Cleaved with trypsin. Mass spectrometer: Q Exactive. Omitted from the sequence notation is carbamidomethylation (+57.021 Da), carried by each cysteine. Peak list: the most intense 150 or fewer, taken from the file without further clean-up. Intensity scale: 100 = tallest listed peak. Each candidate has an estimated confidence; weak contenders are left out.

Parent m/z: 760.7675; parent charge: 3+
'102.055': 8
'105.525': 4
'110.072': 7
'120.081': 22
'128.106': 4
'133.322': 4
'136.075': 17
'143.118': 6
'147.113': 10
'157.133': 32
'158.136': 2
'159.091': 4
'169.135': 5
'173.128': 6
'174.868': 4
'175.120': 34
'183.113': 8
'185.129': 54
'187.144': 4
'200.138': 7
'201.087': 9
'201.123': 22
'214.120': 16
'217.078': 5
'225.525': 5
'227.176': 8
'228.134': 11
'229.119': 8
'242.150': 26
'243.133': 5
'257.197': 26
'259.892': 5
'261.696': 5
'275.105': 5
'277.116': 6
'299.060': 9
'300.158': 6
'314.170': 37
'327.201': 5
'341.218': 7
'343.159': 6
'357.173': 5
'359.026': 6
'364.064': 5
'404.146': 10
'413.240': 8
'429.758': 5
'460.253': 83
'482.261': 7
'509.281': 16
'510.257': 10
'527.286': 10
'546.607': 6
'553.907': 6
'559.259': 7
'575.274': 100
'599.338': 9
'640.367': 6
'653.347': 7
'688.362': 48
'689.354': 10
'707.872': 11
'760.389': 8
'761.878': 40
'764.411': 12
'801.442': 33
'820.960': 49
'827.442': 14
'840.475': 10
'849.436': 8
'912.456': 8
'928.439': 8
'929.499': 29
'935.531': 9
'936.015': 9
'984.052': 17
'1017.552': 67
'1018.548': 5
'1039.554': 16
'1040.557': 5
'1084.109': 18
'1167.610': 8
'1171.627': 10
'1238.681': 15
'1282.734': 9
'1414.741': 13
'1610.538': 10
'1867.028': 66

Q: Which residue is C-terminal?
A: Arginine, R.

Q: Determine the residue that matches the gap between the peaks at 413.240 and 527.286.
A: The gap amounts to 114.046; the matching residue is asparagine (N) at residue mass 114.043.

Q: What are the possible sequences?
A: IAEVNILLDKEIQLLN[+0.9840]GVER, almost certain, 99%

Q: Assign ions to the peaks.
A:
102.06 → immonium E
157.13 → a2
158.14 → a2 isotope
175.12 → y1
185.13 → b2
200.14 → NI-CO internal
201.09 → AE internal
201.12 → EV-CO internal
214.12 → VN internal
227.18 → IL internal
228.13 → NI internal
229.12 → EV internal
242.15 → IQ internal
243.13 → EI internal
314.17 → b3
327.20 → VNI internal
341.22 → NIL internal
343.16 → EVN internal
413.24 → b4
460.25 → y4
509.28 → b5-H2O
510.26 → b5-NH3
527.29 → b5
575.27 → y5
640.37 → b6
688.36 → y6
707.87 → y12++
764.41 → y13++
801.44 → y7
820.96 → y14++
929.50 → y8
984.05 → y17++
1039.55 → y18-H2O++
1084.11 → y19++
1171.63 → y10
1238.68 → b11
1414.74 → y12

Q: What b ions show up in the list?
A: b2, b3, b4, b5, b6 and b11.